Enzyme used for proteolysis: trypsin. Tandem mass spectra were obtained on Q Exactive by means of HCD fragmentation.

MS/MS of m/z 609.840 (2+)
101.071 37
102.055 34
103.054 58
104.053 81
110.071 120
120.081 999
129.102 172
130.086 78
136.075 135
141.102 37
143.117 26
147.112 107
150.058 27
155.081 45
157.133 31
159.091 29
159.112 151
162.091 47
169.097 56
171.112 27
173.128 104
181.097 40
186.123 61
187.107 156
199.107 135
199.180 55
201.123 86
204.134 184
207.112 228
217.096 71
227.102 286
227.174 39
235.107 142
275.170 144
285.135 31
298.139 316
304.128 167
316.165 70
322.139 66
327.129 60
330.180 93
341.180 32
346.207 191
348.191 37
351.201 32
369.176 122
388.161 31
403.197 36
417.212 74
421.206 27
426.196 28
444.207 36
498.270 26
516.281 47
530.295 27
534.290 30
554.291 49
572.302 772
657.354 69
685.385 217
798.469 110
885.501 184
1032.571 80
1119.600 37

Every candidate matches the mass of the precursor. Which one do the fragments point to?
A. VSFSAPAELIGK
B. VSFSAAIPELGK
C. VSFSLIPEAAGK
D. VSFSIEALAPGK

VSFSLIPEAAGK, option C.

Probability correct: 99%
Annotation: y1 at 147.112 | y2 at 204.134 | y3 at 275.170 | y4 at 346.207 | y6 at 572.302 | y7 at 685.385 | y8 at 798.469 | y9 at 885.501 | y10 at 1032.571 | y11 at 1119.600 | b2 at 187.107 | b4 at 421.206 | b5 at 534.290 | y1-18 at 129.102 | y1-17 at 130.086 | y2-18 at 186.123 | y6-18 at 554.291 | b2-18 at 169.097 | b3-18 at 316.165 | b4-18 at 403.197 | b5-18 at 516.281 | a2 at 159.112 | internal SL-28 at 173.128 | internal PE-28 at 199.107 | internal LI-28 at 199.180 | internal SL at 201.123 | internal SF-28 at 207.112 | internal SF-18 at 217.096 | internal PE at 227.102 | internal LI at 227.174 | internal SF at 235.107 | internal PEA at 298.139 | internal SFS-18 at 304.128 | internal SFS at 322.139 | internal FSL-18 at 330.180 | internal FSL at 348.191 | internal PEAA at 369.176 | internal PEAAG at 426.196 | Imm-E at 102.055 | Imm-F at 120.081